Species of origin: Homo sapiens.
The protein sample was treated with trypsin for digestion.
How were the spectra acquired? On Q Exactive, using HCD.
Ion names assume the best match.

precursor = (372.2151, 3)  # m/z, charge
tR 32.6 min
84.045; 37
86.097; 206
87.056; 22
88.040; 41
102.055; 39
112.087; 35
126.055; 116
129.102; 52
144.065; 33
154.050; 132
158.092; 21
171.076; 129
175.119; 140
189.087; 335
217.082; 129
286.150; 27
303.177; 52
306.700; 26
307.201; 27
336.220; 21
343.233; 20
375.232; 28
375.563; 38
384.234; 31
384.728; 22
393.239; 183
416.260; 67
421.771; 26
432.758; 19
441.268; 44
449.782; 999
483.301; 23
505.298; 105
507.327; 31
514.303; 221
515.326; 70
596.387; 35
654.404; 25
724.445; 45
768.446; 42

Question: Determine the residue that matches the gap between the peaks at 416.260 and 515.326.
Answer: That is a gap of 99.066, so it matches valine (V) (residue mass 99.068).

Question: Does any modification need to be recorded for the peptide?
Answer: Negative.

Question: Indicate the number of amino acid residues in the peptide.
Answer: Residue count: 9.

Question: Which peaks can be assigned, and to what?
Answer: y1 +R 175.119 | y2 +Q 303.177 | y3 +I 416.260 | y4 +V 515.326 | y5 2+ +R 336.220 | y6 2+ +N 393.239 | y7 2+ +L 449.782 | y8 2+ +E 514.303 | b2 +SE 217.082 | y1-NH3 158.092 | y2-NH3 286.150 | y5-NH3 654.404 | y6-NH3 768.446 | y6-NH3 2+ 384.728 | y7-NH3 2+ 441.268 | y8-H2O 2+ 505.298 | a2 189.087 | LNR internal 384.234 | LNRV internal 483.301 | immonium E-H2O 84.045 | immonium L/I 86.097 | immonium N 87.056 | immonium E 102.055 | immonium R-NH3 112.087

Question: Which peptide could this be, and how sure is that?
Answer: SELNRVIQR
Confidence: 99%

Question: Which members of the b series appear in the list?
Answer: b2.

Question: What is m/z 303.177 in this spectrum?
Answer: The peak at m/z 303.177 is the ion y2, which here means the last 2 residues (QR), charge 1+.